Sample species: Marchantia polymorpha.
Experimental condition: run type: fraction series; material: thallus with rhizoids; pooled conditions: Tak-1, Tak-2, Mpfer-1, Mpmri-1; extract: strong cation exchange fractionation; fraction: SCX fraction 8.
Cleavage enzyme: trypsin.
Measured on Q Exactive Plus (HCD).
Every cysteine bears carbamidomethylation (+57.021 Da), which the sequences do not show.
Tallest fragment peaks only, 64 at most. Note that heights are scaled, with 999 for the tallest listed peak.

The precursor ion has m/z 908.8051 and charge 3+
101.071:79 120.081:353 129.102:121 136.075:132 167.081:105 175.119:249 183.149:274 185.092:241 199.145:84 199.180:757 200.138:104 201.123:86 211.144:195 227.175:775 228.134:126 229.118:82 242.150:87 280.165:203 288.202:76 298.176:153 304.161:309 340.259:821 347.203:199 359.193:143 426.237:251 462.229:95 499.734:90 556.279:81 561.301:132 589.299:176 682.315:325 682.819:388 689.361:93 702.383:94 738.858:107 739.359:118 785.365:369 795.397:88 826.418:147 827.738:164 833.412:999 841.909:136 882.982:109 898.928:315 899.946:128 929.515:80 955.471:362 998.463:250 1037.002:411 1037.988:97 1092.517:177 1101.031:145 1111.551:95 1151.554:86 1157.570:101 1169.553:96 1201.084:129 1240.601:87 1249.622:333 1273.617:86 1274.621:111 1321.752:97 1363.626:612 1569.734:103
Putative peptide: LIPSLQYLNISQNEIGDHQVDATR [confident]
Modified residues: none | Chemical formula: C118H190N34O40 | Calculated mass: 2723.3879 Da | Precursor mass error: +2.1 ppm | Intensity explained: 66% | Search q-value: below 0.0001 | Organism: Marchantia polymorpha | Precursor neutral mass: 2723.393 Da
Identified fragments: 101.071: Imm-Q, 136.075: Imm-Y, 167.081: internal PS-H2O, 175.119: y1, 183.149: internal IP-CO, 185.092: internal PS, 199.180: a2, 200.138: internal LN-CO, 201.123: internal SL, 211.144: internal IP, 227.175: b2, 228.134: internal LN, 242.150: internal LQ, 280.165: internal IPS-H2O, 298.176: internal IPS, 347.203: y3, 426.237: internal PSLQ, 462.229: y4, 499.734: y9²⁺, 556.279: y10²⁺, 561.301: y5, 589.299: internal PSLQY, 689.361: y6, 702.383: internal PSLQYL, 785.365: y14²⁺, 826.418: y7, 833.412: y22³⁺, 841.909: y15²⁺, 898.928: y16²⁺, 955.471: y17²⁺, 998.463: y9, 1037.002: y18²⁺, 1092.517: y19-NH3²⁺, 1101.031: y19²⁺, 1111.551: y10, 1157.570: y20²⁺, 1201.084: y21²⁺, 1240.601: y11, 1249.622: y22²⁺, 1569.734: y14